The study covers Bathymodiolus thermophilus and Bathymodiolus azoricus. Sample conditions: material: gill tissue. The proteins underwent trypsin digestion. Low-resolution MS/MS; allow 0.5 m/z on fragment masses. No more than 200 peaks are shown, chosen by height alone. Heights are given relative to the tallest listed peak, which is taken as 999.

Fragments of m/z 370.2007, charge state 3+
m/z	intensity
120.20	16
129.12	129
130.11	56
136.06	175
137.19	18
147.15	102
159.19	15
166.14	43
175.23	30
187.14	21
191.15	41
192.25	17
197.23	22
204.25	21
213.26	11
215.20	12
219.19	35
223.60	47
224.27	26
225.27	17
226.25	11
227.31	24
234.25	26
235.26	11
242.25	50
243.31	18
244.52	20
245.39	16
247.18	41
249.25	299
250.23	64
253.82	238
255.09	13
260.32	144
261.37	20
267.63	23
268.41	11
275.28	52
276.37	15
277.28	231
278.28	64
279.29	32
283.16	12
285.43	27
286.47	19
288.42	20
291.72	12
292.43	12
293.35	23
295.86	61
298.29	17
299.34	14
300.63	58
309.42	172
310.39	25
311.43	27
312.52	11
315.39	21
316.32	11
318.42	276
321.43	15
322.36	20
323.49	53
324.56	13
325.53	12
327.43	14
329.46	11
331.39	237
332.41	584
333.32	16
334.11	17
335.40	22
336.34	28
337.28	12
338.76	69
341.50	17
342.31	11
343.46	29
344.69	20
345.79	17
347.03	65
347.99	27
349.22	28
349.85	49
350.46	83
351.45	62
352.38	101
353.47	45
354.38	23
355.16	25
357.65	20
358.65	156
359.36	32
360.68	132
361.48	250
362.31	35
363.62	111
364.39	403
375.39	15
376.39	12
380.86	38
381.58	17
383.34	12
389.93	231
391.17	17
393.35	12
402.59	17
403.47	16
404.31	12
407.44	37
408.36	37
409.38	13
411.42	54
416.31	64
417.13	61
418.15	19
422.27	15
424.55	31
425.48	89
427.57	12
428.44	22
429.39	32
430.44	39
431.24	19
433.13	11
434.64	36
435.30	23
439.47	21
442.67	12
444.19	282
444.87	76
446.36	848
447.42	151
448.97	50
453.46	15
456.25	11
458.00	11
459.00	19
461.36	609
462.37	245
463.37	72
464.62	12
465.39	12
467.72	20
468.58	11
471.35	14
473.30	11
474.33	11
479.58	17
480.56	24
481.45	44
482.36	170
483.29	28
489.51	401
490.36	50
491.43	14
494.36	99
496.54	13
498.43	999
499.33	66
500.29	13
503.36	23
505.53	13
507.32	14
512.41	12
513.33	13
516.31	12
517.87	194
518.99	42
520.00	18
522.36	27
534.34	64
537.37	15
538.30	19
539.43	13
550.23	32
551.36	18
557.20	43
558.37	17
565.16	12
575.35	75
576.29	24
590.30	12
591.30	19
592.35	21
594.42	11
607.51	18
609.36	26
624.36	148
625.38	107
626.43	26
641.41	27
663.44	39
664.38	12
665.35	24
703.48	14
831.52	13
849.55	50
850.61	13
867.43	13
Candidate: YLSGELDAKI (prob. 75%) or EFKEQWLK isolated at M+1 (prob. 10%)
The fragments do not clearly separate these candidates.
Fragment assignments (first sequence): a_2+ = 249.25 | y_2+ = 260.32 | b_2+ = 277.28 | y_3+ = 331.39 | b_6++ = 332.41 | b_7++ = 389.93 | b_8++ = 425.48 | y_4+ = 446.36 | y_4+ iso1 = 447.42 | b_9++ = 489.51 | b_6+ = 663.44 | b_6+ iso1 = 664.38 | b_8+ = 849.55 | b_8+ iso1 = 850.61